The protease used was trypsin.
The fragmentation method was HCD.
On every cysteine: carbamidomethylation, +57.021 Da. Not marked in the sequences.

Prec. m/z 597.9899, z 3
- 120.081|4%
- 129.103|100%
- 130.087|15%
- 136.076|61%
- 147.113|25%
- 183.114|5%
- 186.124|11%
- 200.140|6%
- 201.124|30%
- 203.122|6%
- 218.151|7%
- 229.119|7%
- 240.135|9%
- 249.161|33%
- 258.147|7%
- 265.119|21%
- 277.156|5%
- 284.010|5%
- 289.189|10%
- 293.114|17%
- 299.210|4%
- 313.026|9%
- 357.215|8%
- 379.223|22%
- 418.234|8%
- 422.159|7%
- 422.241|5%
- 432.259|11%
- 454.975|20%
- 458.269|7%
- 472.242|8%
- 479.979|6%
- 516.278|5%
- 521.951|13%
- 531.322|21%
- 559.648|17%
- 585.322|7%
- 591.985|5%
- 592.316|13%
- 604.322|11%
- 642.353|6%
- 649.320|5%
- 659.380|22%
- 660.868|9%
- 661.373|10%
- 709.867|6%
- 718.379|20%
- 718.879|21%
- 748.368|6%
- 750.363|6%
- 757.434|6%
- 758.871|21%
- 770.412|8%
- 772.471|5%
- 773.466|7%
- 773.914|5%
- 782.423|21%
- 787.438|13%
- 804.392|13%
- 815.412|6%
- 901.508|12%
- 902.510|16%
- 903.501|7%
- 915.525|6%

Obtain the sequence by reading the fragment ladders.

Precursor m/z 597.9899 at 3+ works out to 1790.948 Da neutral mass.

y ions, from the C-terminus, starting at water plus a proton (19.018):
y1 147.113: +128.095 = K
y2 218.151: +71.038 = A
y3 289.189: +71.038 = A
y4 418.234: +129.045 = E
y5 531.322: +113.088 = L/I
y6 659.380: +128.058 = Q
y7 787.438: +128.058 = Q
y8 915.525: +128.087 = K
End of the y ladder to MH+: 876.43 = a stretch of undetermined residues

With a proton (1.007) as the starting point, the b ladder from the N-terminus reads:
b2 229.119: +228.112 = possibly D + L/I, or E + V, or M + P (order not shown)
b3 357.215: +128.096 = K
b4 472.242: +115.027 = D
b5 585.322: +113.080 = L/I

Between the cleavages of b 585.322 and y 915.525, by the precursor mass: 292.12 = possibly E + Y (order not shown)

Reading, N- to C-terminus: [gap 228.112]KDL[gap 292.12]KQQLEAAK (unresolved stretches are given as masses). L stands for leucine or isoleucine, which have the same mass.

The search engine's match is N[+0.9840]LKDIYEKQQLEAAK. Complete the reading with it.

228.112 = N[+0.9840]L (calculated 228.111)
292.12 = YE (calculated 292.106)
Whole peptide: calculated 1790.941 Da, measured 1790.948.

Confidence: high, 99%
Annotated peaks: {"129.103": "y1-H2O", "130.087": "y1-NH3", "136.076": "imm(Y)", "147.113": "y1", "200.140": "y2-H2O", "201.124": "a2", "218.151": "y2", "229.119": "b2", "240.135": "int. EK-H2O", "249.161": "int. IY-CO", "258.147": "int. EK", "265.119": "int. YE-CO", "277.156": "int. IY", "289.189": "y3", "293.114": "int. YE", "357.215": "b3", "418.234": "y4", "458.269": "y8 2+", "472.242": "b4", "521.951": "y13 3+", "531.322": "y5", "559.648": "y14 3+", "585.322": "b5", "591.985": "precursor-H2O 3+", "592.316": "precursor-NH3 3+", "604.322": "y10 2+", "642.353": "y6-NH3", "659.380": "y6", "660.868": "y11 2+", "661.373": "y11 2+ iso1", "709.867": "y12-NH3 2+", "718.379": "y12 2+", "718.879": "y12 2+ iso1", "770.412": "y7-NH3", "773.914": "y13-NH3 2+", "782.423": "y13 2+", "787.438": "y7", "915.525": "y8"}